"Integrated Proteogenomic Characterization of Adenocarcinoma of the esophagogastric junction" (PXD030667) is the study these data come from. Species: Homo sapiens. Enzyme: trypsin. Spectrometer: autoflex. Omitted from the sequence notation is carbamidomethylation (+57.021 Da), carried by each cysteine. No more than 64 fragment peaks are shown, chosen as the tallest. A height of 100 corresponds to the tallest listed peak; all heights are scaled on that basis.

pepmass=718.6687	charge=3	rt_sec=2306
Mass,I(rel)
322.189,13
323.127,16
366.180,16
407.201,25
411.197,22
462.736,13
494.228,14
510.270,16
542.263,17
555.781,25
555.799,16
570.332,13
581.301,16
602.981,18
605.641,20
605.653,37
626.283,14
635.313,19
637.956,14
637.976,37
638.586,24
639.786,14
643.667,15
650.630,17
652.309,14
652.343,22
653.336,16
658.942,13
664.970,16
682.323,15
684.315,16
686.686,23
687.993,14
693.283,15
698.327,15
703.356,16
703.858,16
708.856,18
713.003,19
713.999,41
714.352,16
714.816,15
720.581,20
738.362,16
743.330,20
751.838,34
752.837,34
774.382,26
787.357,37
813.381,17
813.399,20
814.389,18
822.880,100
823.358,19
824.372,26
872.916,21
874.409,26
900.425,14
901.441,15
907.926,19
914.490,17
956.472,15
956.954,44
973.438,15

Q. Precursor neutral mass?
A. Computed: 2152.984 Da. Method: (m/z − 1.00728) × 3.

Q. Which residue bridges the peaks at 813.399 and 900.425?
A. The separation is 87.026, consistent with serine (S) at residue mass 87.032.

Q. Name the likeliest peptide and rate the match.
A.
* AGNPAVAAPQS(+79.97)PLSPEGAHFR	98%

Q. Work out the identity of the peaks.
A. y15²⁺ at 822.880 | y14²⁺ at 787.357 | y18³⁺ at 637.976 | y13²⁺ at 751.838 | y7²⁺ at 407.201 | y10²⁺ at 555.781 | b8 at 652.343 | b5 at 411.197 | y13-NH3²⁺ at 743.330 | y7 at 813.399 | y17²⁺ at 907.926 | p-NH3³⁺ at 713.003 | b8-NH3 at 635.313 | b6 at 510.270 | b7 at 581.301 | y14-H3PO4²⁺ at 738.362 | y18²⁺ at 956.472 | y6-H2O at 698.327 | y8 at 900.425 | y2 at 322.189